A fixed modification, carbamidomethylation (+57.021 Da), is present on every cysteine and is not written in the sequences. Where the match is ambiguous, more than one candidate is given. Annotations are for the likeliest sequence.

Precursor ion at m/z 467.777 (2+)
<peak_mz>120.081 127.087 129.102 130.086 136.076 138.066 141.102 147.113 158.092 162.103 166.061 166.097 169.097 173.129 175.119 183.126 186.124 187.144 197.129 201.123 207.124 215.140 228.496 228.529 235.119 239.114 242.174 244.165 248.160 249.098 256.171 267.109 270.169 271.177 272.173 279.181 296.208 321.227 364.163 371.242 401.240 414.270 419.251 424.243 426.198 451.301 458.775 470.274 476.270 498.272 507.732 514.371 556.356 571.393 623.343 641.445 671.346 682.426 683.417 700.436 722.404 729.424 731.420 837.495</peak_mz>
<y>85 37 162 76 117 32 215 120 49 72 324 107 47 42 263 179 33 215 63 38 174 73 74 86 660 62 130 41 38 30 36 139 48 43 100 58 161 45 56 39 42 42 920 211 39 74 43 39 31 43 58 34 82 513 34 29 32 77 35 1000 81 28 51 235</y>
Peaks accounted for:
175.119  y(1)
514.371  y(4)
571.393  y(5)
700.436  y(6)
837.495  y(7)
419.251  y(7)(2+)
235.119  b(2)
364.163  b(3)
158.092  y(1)-17
271.177  y(2)-17
682.426  y(6)-18
207.124  a(2)
458.775  parent-18(2+)
239.114  internal HE-28
249.098  internal HE-18
267.109  internal HE
Top hit: PHEGLLLR (prob. 99%)
Modifications: none | Explained intensity: 53% | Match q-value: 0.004 | From protein: Amino acid transporter heavy chain SLC3A2 (SLC3A2, P08195) | Residues: 618-625 | Taxon: Homo sapiens | Measured neutral mass: 933.539 Da | Peptide ends: one end was not made by the enzyme | Stretches of unproven order: none

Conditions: This sample is of Homo sapiens origin. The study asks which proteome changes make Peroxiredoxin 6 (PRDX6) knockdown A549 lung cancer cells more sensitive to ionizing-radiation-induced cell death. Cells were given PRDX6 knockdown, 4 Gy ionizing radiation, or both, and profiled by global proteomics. Sample details: strain: A549; material: cells. Protease: trypsin. Instrument: Orbitrap Exploris 480; fragmentation: HCD.